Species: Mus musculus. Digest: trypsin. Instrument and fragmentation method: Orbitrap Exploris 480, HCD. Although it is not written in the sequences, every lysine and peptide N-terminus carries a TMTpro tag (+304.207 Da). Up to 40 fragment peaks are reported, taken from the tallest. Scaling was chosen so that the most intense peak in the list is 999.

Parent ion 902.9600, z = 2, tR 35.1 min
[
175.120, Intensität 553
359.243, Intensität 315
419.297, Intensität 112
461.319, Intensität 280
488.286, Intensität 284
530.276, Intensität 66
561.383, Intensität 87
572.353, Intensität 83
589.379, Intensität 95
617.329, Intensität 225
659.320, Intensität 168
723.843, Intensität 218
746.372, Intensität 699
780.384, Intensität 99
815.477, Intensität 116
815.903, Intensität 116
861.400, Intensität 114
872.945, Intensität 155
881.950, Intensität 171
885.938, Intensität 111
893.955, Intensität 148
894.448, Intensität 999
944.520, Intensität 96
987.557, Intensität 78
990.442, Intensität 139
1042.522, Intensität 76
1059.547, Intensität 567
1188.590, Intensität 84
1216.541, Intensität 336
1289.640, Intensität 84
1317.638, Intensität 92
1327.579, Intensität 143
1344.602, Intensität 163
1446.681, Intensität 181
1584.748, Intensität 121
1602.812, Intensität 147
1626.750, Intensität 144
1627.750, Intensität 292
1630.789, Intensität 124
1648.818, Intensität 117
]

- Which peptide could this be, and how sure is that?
  RQPEEDEEELAR
ID confidence: high, 99%

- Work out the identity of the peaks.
  y1 at 175.12, y3 at 359.24, y4 at 488.29, y5 at 617.33, y6 at 746.37, y7 at 861.40, y8 at 990.44, y10 at 1216.54, y11 at 1344.60, b1 at 461.32, b2 at 589.38, b4 at 815.48, b5 at 944.52, b6 at 1059.55, b6^2 at 530.28, b7 at 1188.59, b8 at 1317.64, b8^2 at 659.32, b9 at 1446.68, b9^2 at 723.84, b10^2 at 780.38, b11 at 1630.79, b11^2 at 815.90, y11-17 at 1327.58, b2-17 at 572.35, b6-17 at 1042.52, a2 at 561.38, a8 at 1289.64, a11 at 1602.81, p-18^2 at 893.96, p-17^2 at 894.45

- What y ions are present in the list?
  y1, y3, y4, y5, y6, y7, y8, y10 and y11.